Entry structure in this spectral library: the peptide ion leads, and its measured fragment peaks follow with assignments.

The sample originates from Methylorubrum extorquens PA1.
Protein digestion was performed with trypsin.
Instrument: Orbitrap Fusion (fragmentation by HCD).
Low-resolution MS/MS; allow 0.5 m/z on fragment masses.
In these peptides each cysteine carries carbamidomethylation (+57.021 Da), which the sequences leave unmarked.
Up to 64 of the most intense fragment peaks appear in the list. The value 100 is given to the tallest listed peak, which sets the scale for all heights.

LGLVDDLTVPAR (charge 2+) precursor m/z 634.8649
120.2: 6
127.2: 5
129.2: 5
130.2: 5
143.1: 7 a2
171.2: 22 b2
175.1: 12 y1
185.2: 13
187.2: 6
213.1: 11
217.1: 9
225.1: 6
239.2: 18
268.1: 5
270.0: 10
277.2: 5
284.1: 62 b3
285.2: 8
315.9: 6
324.3: 6
326.1: 7 y3-NH3
327.2: 5
330.1: 6
343.2: 64 y3
344.2: 12
347.2: 7
355.2: 13 a4
371.1: 10
383.5: 11 b4
385.2: 8
402.3: 5
415.1: 5
442.3: 18 y4
443.3: 9
468.0: 5
492.8: 7
496.2: 8
512.2: 7
526.5: 8
543.4: 61 y5
544.5: 10 y5 13C
561.1: 5
593.7: 5
595.3: 5 b6-H2O
599.2: 6
609.5: 6
613.3: 6 b6
626.5: 5
656.4: 27 y6
680.6: 7
707.2: 5
715.5: 5
734.3: 5
771.5: 42 y7
772.4: 7 y7 13C
786.3: 5
789.2: 5
886.5: 100 y8
887.5: 26 y8 13C
985.6: 41 y9
986.7: 13 y9 13C
987.9: 5
1098.8: 5 y10
1155.6: 9 y11
How sure: secure

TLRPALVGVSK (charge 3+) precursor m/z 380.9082
120.2: 42
127.1: 26
129.2: 69 y1-H2O
130.2: 19
147.1: 31 y1
157.0: 16
175.1: 19
185.0: 9
186.2: 7
187.2: 44 a2
199.3: 7
216.1: 26 y2-H2O
217.1: 6
220.9: 10
234.2: 100 y2
235.1: 17
244.1: 8
245.3: 7
253.1: 8
256.2: 12
270.1: 17 b5^2
285.2: 6
297.2: 7
310.1: 6
313.0: 6
313.7: 6
323.9: 10
325.0: 7
333.2: 9 y3
343.2: 7 a3
347.7: 6
353.3: 7 b3-H2O
354.1: 10
362.6: 6
371.2: 21 b3
372.2: 9
390.2: 87 y4
391.2: 23 y4 13C
410.2: 7
429.0: 8
450.3: 7 b4-H2O
455.1: 6
456.4: 6
464.1: 24 y9^2
489.4: 32 y5
490.3: 13 y5 13C
511.3: 36
512.5: 16
513.4: 6
517.3: 7
521.1: 15
522.5: 7
539.4: 76 b5
540.3: 24 b5 13C
614.4: 16
624.5: 61
625.5: 18
634.3: 8
652.5: 100 b6
653.5: 38 b6 13C
693.5: 8
735.6: 6
778.7: 7
780.6: 7
How sure: secure